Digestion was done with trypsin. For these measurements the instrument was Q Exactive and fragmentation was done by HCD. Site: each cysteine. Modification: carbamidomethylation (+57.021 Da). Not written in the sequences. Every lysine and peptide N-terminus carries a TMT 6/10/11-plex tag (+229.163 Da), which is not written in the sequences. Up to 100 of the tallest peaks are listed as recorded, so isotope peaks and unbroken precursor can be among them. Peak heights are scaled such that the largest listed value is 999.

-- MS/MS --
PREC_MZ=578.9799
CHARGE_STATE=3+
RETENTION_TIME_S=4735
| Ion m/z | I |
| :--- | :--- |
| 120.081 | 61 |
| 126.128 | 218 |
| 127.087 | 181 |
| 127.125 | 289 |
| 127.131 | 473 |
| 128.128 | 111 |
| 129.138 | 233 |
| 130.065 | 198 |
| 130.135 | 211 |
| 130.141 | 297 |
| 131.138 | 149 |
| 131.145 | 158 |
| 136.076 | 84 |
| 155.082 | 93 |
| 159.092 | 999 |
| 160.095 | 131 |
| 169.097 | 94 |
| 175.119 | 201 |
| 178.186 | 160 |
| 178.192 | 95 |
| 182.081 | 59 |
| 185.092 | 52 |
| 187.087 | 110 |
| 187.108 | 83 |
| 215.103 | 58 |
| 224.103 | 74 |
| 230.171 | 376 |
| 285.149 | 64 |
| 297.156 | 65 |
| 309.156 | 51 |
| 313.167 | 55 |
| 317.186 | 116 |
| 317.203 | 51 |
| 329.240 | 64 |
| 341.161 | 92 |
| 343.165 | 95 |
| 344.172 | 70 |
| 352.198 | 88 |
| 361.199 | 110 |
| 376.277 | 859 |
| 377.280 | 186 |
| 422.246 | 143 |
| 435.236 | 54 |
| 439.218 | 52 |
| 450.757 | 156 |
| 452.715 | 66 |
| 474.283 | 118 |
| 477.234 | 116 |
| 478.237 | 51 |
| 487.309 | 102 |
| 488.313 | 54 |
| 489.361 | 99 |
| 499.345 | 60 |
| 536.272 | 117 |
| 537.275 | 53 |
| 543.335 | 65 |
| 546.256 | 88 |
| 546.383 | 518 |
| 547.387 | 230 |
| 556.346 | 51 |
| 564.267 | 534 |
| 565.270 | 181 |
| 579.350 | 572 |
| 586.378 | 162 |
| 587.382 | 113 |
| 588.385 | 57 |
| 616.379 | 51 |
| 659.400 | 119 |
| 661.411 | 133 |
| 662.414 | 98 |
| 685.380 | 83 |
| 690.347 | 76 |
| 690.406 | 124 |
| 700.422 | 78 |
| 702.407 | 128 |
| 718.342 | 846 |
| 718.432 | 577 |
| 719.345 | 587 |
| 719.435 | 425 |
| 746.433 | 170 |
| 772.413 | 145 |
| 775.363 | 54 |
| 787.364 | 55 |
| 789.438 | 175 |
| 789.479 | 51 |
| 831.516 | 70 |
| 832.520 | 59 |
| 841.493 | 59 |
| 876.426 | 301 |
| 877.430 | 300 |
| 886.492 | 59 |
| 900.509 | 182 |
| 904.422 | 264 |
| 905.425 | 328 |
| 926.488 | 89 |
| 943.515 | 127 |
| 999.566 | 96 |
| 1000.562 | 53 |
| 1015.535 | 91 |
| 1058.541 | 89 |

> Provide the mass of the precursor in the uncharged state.
1733.918 Da; that is (m/z − 1.00728) times 3.

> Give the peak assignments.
[(376.277, "y1 +K"), (489.361, "y2 +I"), (546.383, "y3 +G"), (661.411, "y4 +D"), (718.432, "y5 +G"), (831.516, "y6 +I"), (317.203, "b1 +S"), (477.234, "b2 +C"), (564.267, "b3 +S"), (718.342, "b5 +PG"), (904.422, "b6 +W"), (700.422, "y5-H2O"), (546.256, "b3-H2O"), (536.272, "a3"), (690.347, "a5"), (876.426, "a6"), (127.087, "int. PG-CO"), (155.082, "int. PG"), (185.092, "int. SP"), (341.161, "int. PGW"), (343.165, "int. IGDG"), (159.092, "W immonium"), (230.171, "whole tag"), (126.128, "reporter ion"), (127.125, "reporter ion"), (127.131, "reporter ion"), (128.128, "reporter ion"), (129.138, "reporter ion"), (130.135, "reporter ion"), (130.141, "reporter ion"), (131.138, "reporter ion"), (131.145, "reporter ion"), (160.095, "W immonium iso1"), (377.280, "y1 iso1"), (478.237, "b2 iso1"), (537.275, "a3 iso1"), (547.387, "y3 iso1"), (565.270, "b3 iso1"), (662.414, "y4 iso1"), (719.345, "b5 iso1"), (719.435, "y5 iso1"), (832.520, "y6 iso1"), (877.430, "a6 iso1")]

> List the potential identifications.
SCSPGWIGDGIK
Estimated confidence: very strong

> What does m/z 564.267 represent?
m/z 564.267 is identified as b3, representing the first 3 residues (SCS), charge 1+.

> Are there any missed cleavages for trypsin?
None present.